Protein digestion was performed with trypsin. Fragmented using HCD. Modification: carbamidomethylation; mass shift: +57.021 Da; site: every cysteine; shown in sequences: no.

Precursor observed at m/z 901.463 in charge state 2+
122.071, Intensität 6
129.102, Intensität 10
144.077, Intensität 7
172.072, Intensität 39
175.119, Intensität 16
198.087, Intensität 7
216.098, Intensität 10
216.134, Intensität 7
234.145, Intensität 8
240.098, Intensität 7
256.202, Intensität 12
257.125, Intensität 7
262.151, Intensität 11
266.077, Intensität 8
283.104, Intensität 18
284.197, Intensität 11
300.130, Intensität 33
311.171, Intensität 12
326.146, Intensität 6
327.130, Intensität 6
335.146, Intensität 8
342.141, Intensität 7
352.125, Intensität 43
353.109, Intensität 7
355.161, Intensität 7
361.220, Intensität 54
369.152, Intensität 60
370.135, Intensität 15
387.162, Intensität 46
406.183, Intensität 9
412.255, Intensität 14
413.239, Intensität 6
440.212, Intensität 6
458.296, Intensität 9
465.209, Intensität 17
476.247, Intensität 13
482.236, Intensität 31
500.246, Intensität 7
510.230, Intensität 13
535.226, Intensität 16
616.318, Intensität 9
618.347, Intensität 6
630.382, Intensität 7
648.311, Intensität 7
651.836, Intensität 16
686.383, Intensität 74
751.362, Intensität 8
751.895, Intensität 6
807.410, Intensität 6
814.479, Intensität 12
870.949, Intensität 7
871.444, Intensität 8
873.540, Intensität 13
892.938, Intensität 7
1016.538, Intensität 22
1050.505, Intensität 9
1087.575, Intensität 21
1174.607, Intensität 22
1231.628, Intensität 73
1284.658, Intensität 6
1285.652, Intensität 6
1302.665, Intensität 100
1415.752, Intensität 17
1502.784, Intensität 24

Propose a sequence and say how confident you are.
[+43.0058]-QQSIAGSADSKPIDVSR - very likely, 90%

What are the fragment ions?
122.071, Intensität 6 unknown
129.102, Intensität 10 unknown
144.077, Intensität 7 a1
172.072, Intensität 39 b1
175.119, Intensität 16 y1
198.087, Intensität 7 internal QS-H2O
216.098, Intensität 10 internal QS
216.134, Intensität 7 internal SK
234.145, Intensität 8 unknown
240.098, Intensität 7 unknown
256.202, Intensität 12 unknown
257.125, Intensität 7 unknown
262.151, Intensität 11 y2
266.077, Intensität 8 unknown
283.104, Intensität 18 b2-NH3
284.197, Intensität 11 unknown
300.130, Intensität 33 b2
311.171, Intensität 12 unknown
326.146, Intensität 6 unknown
327.130, Intensität 6 unknown
335.146, Intensität 8 unknown
342.141, Intensität 7 unknown
352.125, Intensität 43 unknown
353.109, Intensität 7 unknown
355.161, Intensität 7 unknown
361.220, Intensität 54 y3
369.152, Intensität 60 b3-H2O
370.135, Intensität 15 b3-NH3
387.162, Intensität 46 b3
406.183, Intensität 9 unknown
412.255, Intensität 14 unknown
413.239, Intensität 6 unknown
440.212, Intensität 6 unknown
458.296, Intensität 9 unknown
465.209, Intensität 17 unknown
476.247, Intensität 13 y4
482.236, Intensität 31 b4-H2O
500.246, Intensität 7 b4
510.230, Intensität 13 unknown
535.226, Intensität 16 unknown
616.318, Intensität 9 y12²⁺
618.347, Intensität 6 unknown
630.382, Intensität 7 unknown
648.311, Intensität 7 unknown
651.836, Intensität 16 y13²⁺
686.383, Intensität 74 y6
751.362, Intensität 8 unknown
751.895, Intensität 6 y15²⁺
807.410, Intensität 6 y16-NH3²⁺
814.479, Intensität 12 y7
870.949, Intensität 7 unknown
871.444, Intensität 8 unknown
873.540, Intensität 13 unknown
892.938, Intensität 7 precursor-NH3²⁺
1016.538, Intensität 22 y9
1050.505, Intensität 9 unknown
1087.575, Intensität 21 y10
1174.607, Intensität 22 y11
1231.628, Intensität 73 y12
1284.658, Intensität 6 y13-H2O
1285.652, Intensität 6 y13-H2O 13C
1302.665, Intensität 100 y13
1415.752, Intensität 17 y14
1502.784, Intensität 24 y15

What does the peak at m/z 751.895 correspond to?
Assignment for m/z 751.895: y15²⁺, i.e. the last 15 residues (SIAGSADSKPIDVSR), charge 2+.

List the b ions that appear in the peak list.
b1, b2, b3 and b4.

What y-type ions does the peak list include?
y1, y2, y3, y4, y6, y7, y9, y10, y11, y12, y13, y14 and y15.